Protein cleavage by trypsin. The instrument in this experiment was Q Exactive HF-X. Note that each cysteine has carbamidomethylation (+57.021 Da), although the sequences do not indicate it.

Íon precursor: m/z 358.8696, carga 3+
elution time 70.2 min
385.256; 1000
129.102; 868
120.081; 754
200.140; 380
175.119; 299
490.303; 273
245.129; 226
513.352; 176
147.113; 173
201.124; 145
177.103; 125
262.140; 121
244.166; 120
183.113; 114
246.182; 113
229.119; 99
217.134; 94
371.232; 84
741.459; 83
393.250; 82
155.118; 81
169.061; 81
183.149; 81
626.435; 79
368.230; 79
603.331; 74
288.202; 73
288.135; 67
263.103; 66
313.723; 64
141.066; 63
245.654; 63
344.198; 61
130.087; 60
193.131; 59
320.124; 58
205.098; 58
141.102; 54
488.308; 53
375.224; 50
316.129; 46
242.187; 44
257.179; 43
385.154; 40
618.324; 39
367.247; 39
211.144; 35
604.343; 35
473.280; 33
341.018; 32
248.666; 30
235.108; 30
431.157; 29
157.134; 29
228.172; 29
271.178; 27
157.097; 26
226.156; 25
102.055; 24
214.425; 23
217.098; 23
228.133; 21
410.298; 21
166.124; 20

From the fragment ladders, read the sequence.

Precursor at m/z 358.8696 and 3+, hence neutral mass 1073.587 Da.

y series from the C-terminal end, starting value H2O + H+ (19.018):
y1 175.119: +156.101 = R
y2 288.202: +113.083 = L/I
y3 385.256: +97.054 = P
y4 513.352: +128.096 = K
y5 626.435: +113.083 = L/I
y6 741.459: +115.024 = D
Interval from the last y ion to the full peptide (MH+): 333.14 = a gap, perhaps F + W

So far the sequence reads [333.14 Da]DLKPLR, with masses in place of the unread parts. Leu and Ile weigh the same, so both are written L.

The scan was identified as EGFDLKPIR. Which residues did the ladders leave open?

EGF accounts for the 333.14 gap (calc. 333.132).
Total: 1073.587 Da calculated, 1073.587 Da from the precursor.

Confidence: very high
Assigned peaks: 102.055 a1; 120.081 immonium F; 169.061 b2-H2O; 175.119 y1; 177.103 int GF-CO; 183.149 int PI-CO; 193.131 y3²⁺; 201.124 int DL-CO; 205.098 int GF; 211.144 int PI; 226.156 int KP; 229.119 int DL; 235.108 int FD-CO; 242.187 int LK; 248.666 y4-NH3²⁺; 257.179 y4²⁺; 263.103 int FD; 271.178 y2-NH3; 288.202 y2; 313.723 y5²⁺; 316.129 b3-H2O; 320.124 int GFD; 367.247 y3-H2O; 368.230 y3-NH3; 371.232 y6²⁺; 385.256 y3; 431.157 b4-H2O; 473.280 y8²⁺; 513.352 y4; 626.435 y5; 741.459 y6